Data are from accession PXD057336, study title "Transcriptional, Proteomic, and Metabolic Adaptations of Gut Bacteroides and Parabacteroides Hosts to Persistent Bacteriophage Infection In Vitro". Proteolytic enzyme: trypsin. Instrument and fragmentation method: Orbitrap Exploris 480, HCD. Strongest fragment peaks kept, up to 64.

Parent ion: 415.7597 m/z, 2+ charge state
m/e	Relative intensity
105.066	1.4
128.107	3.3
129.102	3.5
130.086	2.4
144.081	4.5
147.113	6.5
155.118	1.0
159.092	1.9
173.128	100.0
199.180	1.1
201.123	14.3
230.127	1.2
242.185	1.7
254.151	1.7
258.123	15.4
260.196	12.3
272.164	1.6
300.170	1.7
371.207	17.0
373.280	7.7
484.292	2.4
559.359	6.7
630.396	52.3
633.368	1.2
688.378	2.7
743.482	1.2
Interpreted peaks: 147.113 y(1) | 260.196 y(2) | 373.280 y(3) | 559.359 y(4) | 630.396 y(5) | 743.482 y(6) | 201.123 b(2) | 129.102 y(1)-H2O | 130.086 y(1)-NH3 | 242.185 y(2)-H2O | 254.151 b(3)-H2O | 173.128 a(2) | 230.127 internal AW-CO | 258.123 internal AW | 300.170 internal WL | 371.207 internal IAW | 484.292 internal IAWL | 159.092 imm(W)
Ranking: {"SIAWLLK": "99%"}
Backbone bonds with an ion: 6 of 6
Neutral mass: 829.505 Da
Order taken from the database: none